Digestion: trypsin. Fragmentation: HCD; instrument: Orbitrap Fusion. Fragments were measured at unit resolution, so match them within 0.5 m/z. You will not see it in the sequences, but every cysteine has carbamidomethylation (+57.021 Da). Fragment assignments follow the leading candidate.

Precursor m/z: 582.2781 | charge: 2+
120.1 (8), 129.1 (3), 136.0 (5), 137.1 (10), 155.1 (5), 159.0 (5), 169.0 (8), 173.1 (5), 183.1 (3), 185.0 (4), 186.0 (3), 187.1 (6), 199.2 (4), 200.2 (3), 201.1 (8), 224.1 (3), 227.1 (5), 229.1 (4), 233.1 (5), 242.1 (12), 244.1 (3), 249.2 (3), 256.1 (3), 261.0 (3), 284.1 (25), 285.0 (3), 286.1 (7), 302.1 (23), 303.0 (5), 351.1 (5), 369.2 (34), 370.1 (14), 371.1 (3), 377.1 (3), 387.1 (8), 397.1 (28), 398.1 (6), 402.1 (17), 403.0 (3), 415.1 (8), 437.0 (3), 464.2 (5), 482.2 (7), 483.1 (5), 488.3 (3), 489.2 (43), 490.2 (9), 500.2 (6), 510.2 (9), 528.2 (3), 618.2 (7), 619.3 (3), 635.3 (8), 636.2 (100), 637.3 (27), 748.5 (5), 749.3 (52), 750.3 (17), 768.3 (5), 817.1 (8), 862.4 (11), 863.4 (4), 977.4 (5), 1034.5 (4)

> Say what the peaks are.
155.1: y1, 242.1: y2, 402.1: y3, 489.2: y4, 636.2: y5, 749.3: y6, 862.4: y7, 977.4: y8, 1034.5: y9, 187.1: b2, 302.1: b3, 415.1: b4, 528.2: b5, 137.1: y1-H2O, 224.1: y2-H2O, 618.2: y5-H2O, 169.0: b2-H2O, 284.1: b3-H2O, 397.1: b4-H2O, 510.2: b5-H2O, 159.0: a2, 387.1: a4, 500.2: a5, 120.1: immonium F, 403.0: y3 M+1, 490.2: y4 M+1, 637.3: y5 M+1, 750.3: y6 M+1, 863.4: y7 M+1

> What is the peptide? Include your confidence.
1) EGDLLFSCSK[Label:13C(6)15N(2)] [very high, 99%]

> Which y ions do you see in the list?
y1, y2, y3, y4, y5, y6, y7, y8 and y9.

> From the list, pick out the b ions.
b2, b3, b4 and b5.